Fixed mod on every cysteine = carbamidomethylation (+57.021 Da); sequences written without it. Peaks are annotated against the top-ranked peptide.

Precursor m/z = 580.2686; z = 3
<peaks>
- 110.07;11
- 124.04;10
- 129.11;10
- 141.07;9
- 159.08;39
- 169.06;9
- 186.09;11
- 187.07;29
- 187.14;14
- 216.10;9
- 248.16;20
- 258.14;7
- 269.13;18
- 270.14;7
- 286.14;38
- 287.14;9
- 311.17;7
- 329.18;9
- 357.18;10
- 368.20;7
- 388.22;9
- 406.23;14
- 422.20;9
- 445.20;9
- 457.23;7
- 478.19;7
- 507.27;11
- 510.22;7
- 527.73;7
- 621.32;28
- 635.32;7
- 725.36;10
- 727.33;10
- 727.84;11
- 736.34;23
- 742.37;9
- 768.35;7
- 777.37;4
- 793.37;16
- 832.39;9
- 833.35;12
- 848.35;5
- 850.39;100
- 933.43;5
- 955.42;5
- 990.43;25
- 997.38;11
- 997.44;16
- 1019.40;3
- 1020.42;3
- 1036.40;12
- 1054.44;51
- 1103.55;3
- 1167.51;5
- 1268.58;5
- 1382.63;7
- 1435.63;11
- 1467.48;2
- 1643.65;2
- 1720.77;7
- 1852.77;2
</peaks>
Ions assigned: 159.08 a2; 186.09 AN internal; 187.07 b2; 248.16 y2; 258.14 a3; 286.14 b3; 287.14 ANT internal; 329.18 a4; 357.18 b4; 388.22 y4-H2O; 406.23 y4; 507.27 y5; 527.73 y11(2+); 621.32 y6; 725.36 b8-NH3; 727.33 y15(2+); 736.34 y7; 742.37 b8; 768.35 y16-NH3(2+); 793.37 y8; 832.39 y9-H2O; 833.35 y9-NH3; 850.39 y9; 933.43 y10-CH4SO; 997.44 y10; 1054.44 y11; 1167.51 y12; 1268.58 y13; 1382.63 y14; 1435.63 y15-H2O
Likeliest peptide: DAVANTLGM[Oxidation]GGDNTSATK (fairly confident) or DAVANTLGM[Oxidation]GGDNTSTAK (doubtful)
Modifications: oxidation on M9 | Theoretical neutral mass: 1737.7839 Da | Error: +0.0 ppm | Share of listed intensity explained: 68% | Backbone bonds with an ion: 14 of 17 | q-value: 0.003 | Observed mass: 1737.784 Da | Order not fixed by the main ion series: D1-A2, S15-A16, T17-K18

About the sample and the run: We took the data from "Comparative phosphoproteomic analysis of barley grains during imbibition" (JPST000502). Sample conditions: organism: Hordeum vulgare; strain: Golden Promise; material: embryo; extract: phosphopeptide enrichment (HAMMOC, titania). The proteins had been digested by trypsin. For these measurements the instrument was TripleTOF 5600.